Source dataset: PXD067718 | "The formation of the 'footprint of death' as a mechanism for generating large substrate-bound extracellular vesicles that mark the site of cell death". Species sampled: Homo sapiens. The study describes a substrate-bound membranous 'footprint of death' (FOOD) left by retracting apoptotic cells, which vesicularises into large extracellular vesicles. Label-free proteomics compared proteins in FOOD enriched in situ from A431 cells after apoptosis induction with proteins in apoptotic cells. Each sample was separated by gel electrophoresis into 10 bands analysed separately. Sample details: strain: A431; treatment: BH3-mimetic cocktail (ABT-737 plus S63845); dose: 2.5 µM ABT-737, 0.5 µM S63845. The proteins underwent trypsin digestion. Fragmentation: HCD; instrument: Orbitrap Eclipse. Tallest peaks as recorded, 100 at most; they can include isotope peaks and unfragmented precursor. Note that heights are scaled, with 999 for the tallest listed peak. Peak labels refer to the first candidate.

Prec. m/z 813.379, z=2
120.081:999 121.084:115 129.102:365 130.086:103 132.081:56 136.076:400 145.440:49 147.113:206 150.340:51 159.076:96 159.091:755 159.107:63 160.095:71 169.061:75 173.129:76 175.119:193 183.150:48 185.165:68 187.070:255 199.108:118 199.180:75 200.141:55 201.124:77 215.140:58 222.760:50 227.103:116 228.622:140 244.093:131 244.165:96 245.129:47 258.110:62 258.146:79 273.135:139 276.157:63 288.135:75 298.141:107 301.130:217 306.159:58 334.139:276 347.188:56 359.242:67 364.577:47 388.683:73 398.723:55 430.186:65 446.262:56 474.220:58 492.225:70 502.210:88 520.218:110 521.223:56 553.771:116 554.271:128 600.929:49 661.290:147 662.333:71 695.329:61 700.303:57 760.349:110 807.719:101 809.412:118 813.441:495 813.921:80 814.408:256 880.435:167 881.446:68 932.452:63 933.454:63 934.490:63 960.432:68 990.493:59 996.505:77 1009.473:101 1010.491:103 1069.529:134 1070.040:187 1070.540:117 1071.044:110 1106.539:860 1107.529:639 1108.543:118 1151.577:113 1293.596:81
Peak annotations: 147.113 [y1] | 276.157 [y2] | 347.188 [y3] | 446.262 [y4] | 662.333 [y6] | 809.412 [y7] | 880.435 [y8] | 1009.473 [y9] | 1106.539 [y10] | 553.771 [y10^2] | 187.070 [b2] | 334.139 [b3] | 520.218 [b4] | 129.102 [y1-H2O] | 130.086 [y1-NH3] | 258.146 [y2-H2O] | 169.061 [b2-H2O] | 502.210 [b4-H2O] | 159.076 [a2] | 492.225 [a4] | 199.108 [int. PE-CO] | 227.103 [int. PE] | 298.141 [int. PEA] | 120.081 [immonium F] | 159.091 [immonium W] | 121.084 [immonium F iso1] | 160.095 [immonium W iso1] | 521.223 [b4 iso1] | 554.271 [y10^2 iso1]
Proposed peptide: EGFWPEAFSEVAEK
Confidence: very strong
Not ruled out: none in contention
Chemical formula: C76H104N16O24; Theoretical neutral mass: 1624.7409 Da; Matched intensity: 49%; Backbone bonds with an ion: 11 of 13; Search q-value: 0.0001; Order not fixed by the main ion series: E1-G2, S9-E10